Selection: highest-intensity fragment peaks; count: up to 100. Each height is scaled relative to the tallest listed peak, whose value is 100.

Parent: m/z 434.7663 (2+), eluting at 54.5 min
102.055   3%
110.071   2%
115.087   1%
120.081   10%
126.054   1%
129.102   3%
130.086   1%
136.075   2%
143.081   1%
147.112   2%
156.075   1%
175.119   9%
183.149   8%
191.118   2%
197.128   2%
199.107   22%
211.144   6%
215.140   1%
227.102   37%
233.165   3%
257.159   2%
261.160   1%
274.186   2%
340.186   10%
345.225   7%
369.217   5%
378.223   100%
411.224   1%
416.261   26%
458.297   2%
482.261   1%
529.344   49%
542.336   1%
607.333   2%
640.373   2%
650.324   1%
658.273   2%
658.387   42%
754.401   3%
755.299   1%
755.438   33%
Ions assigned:
175.119 y1
274.186 y2
345.225 y3
416.261 y4
529.344 y5
658.387 y6
755.438 y7
378.223 y7²⁺
211.144 b2
340.186 b3
257.159 y2-NH3
640.373 y6-H2O
369.217 y7-H2O²⁺
183.149 a2
115.087 internal-AA-CO
143.081 internal-AA
199.107 internal-PE-CO
227.102 internal-PE
411.224 internal-PEIA
482.261 internal-PEIAA
102.055 imm(E)
Peptide: IPEIAAVR
Reliability: 99%
Mods: none
Formula: C39H69N11O11
Theoretical neutral mass: 867.5178 Da
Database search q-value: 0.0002
From protein: S1 motif domain-containing protein (AXG93_4080s1040, A0A176VUZ3)
Taxon: Marchantia polymorpha
Residues whose order the peaks leave open: none

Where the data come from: Organism(s): Marchantia polymorpha. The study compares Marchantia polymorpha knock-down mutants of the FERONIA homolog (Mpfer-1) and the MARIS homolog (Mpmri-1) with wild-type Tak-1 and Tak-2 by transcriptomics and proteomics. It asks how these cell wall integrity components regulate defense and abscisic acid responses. The sample: run type: fraction series; material: thallus with rhizoids; pooled conditions: Tak-1, Tak-2, Mpfer-1, Mpmri-1; extract: strong cation exchange fractionation; fraction: SCX fraction 8. Protease used: trypsin. Spectra were acquired by HCD fragmentation; the instrument was Q Exactive Plus.